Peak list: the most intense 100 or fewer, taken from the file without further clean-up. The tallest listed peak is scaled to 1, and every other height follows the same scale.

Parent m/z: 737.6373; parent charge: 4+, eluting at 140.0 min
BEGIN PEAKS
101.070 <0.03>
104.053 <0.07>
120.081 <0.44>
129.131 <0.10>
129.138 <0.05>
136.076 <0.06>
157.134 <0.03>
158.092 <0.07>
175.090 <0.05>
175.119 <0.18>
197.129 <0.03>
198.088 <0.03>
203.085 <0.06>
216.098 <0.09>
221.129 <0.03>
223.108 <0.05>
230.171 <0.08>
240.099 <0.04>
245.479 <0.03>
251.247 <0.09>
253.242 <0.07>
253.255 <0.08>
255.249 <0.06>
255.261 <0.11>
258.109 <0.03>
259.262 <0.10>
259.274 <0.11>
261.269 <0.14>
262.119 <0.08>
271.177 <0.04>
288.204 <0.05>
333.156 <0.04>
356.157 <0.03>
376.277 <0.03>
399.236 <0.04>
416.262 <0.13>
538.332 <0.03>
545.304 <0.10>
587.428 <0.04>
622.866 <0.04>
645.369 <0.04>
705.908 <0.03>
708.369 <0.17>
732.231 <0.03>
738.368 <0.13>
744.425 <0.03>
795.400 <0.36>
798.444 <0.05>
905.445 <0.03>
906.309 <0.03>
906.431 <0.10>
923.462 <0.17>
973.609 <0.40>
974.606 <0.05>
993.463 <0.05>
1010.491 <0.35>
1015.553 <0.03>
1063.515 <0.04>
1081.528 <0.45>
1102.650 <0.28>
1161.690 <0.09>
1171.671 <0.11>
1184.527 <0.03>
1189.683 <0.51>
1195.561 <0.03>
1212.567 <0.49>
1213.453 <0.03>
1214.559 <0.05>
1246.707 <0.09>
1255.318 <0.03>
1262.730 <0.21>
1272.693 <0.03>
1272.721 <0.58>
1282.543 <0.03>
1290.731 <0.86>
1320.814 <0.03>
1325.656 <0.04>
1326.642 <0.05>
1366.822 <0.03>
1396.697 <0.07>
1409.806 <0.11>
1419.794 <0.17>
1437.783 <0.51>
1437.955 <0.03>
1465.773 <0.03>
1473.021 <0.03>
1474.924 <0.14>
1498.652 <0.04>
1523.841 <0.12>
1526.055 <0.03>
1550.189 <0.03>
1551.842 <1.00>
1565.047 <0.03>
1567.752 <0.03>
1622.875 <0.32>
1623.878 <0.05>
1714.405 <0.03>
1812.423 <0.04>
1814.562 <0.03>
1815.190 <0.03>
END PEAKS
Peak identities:
y1 +R: 175.119
y2 +L: 288.204
y3 +Q: 416.262
y4 +E: 545.304
y5 +Y: 708.369
y6 +S: 795.400
y7 +Q: 923.462
y8 +S: 1010.491
y9 +A: 1081.528
y10 +M: 1212.567
y11 +I: 1325.656
y12 +A: 1396.697
b1 +(tmt)-K(tmt): 587.428
b5: 973.609
b6 +E: 1102.650
b7 +S: 1189.683
b8 +T: 1290.731
b10 +FN: 1551.842
b11 +A: 1622.875
y1-NH3: 158.092
y2-NH3: 271.177
y3-NH3: 399.236
y7-H2O: 905.445
y7-NH3: 906.431
y8-NH3: 993.463
y9-H2O: 1063.515
b7-H2O: 1171.671
b8-H2O: 1272.721
b9-H2O: 1419.794
a7: 1161.690
a8: 1262.730
a10: 1523.841
MA-CO internal: 175.090
SQ-H2O internal: 198.088
MA internal: 203.085
SQ internal: 216.098
EQ-H2O internal: 240.099
EQ internal: 258.109
FN internal: 262.119
FNA internal: 333.156
imm(Q): 101.070
imm(M): 104.053
imm(F): 120.081
imm(Y): 136.076
tag ion: 230.171
reporter ion: 129.131
reporter ion: 129.138
b5 isotope: 974.606
b11 isotope: 1623.878
Leading candidate: (tmt)-K(tmt)LGTDESTFNAIMASQSYEQLR - 99%
Formula: C122[13C]8H209N31[15N]2O42S
Explained intensity: 75%
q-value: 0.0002
Source protein: Annexin (MGAL_10B077544, A0A8B6CAA6)
Organism: Mytilus galloprovincialis

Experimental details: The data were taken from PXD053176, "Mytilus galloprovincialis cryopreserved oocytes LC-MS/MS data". The origin of the sample is Mytilus galloprovincialis. The peptides come from proteins digested with trypsin. The spectra were recorded on LTQ Orbitrap Elite.